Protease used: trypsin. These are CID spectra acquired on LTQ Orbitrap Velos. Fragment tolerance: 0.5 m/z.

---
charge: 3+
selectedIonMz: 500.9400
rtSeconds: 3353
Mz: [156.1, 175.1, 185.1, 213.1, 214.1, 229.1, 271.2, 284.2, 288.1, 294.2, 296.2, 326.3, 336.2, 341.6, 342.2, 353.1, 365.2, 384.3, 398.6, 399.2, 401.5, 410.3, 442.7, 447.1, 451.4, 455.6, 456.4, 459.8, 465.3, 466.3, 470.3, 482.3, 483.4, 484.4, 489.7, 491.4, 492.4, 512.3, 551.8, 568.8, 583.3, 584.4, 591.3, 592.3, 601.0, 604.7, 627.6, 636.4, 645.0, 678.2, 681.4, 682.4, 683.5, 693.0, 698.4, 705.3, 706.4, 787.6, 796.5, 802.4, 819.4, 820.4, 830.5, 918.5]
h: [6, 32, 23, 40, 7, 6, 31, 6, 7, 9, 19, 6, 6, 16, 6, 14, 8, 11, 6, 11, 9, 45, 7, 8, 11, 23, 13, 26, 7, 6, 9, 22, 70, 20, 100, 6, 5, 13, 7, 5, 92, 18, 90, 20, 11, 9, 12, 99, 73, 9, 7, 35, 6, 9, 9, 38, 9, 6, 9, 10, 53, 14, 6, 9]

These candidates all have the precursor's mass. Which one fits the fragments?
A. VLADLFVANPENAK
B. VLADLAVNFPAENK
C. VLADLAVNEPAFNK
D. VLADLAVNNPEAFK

Answer: D (VLADLAVNNPEAFK). How many b and y ions match? 7 for A, 15 for B, 15 for C and 19 for D.

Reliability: almost certain
Annotated peaks:
ion	m/z
y(2)	294.2
y(3)	365.2
y(5)	591.3
y(5)++	296.2
y(6)	705.3
y(6)++	353.1
y(7)	819.4
y(7)++	410.3
y(8)	918.5
y(8)++	459.8
y(10)++	551.8
y(12)++	645.0
b(2)	213.1
b(3)	284.2
b(4)	399.2
b(5)	512.3
b(6)	583.3
b(7)	682.4
b(7)++	341.6
b(8)	796.5
b(9)++	455.6
b(11)++	568.8
b(13)++	678.2
a(2)	185.1
b(6) isotope	584.4
y(5) isotope	592.3
b(7) isotope	683.5
y(6) isotope	706.4
y(7) isotope	820.4